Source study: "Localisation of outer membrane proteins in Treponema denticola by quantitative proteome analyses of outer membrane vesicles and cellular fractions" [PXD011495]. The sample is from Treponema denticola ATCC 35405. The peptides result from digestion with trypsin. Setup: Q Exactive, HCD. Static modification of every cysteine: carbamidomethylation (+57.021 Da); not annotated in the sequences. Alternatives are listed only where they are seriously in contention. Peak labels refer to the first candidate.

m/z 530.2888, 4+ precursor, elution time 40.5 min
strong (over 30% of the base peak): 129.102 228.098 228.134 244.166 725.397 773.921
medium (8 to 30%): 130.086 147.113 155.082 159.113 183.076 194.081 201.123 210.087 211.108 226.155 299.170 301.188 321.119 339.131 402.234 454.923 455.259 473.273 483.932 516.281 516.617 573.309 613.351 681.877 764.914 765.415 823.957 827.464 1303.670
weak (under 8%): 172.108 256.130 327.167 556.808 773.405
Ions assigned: 147.113 [y1+] | 244.166 [y2+] | 301.188 [y3+] | 402.234 [y4+] | 473.273 [y5+] | 827.464 [y9+] | 556.808 [y11++] | 613.351 [y12++] | 681.877 [y13++] | 454.923 [y13+++] | 725.397 [y14++] | 483.932 [y14+++] | 773.921 [y15++] | 516.281 [y15+++] | 228.134 [b2+] | 299.170 [b3+] | 129.102 [y1-H2O+] | 130.086 [y1-NH3+] | 226.155 [y2-H2O+] | 455.259 [y5-H2O+] | 764.914 [y15-H2O++] | 765.415 [y15-NH3++] | 211.108 [b2-NH3+] | 155.082 [GP internal] | 256.130 [PSA internal] | 327.167 [ATGP internal] | 516.617 [y15+++ iso1]
Sequence: VQASSVPSHLERPSAVATGPK, 99%
Explained intensity: 75%; Cleavages seen: 13 of 20; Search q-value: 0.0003; Organism: Treponema denticola; Measured neutral mass: 2117.126 Da; Residues the ladder does not order: V1-Q2, S4-V6, E11-R12, P13-V16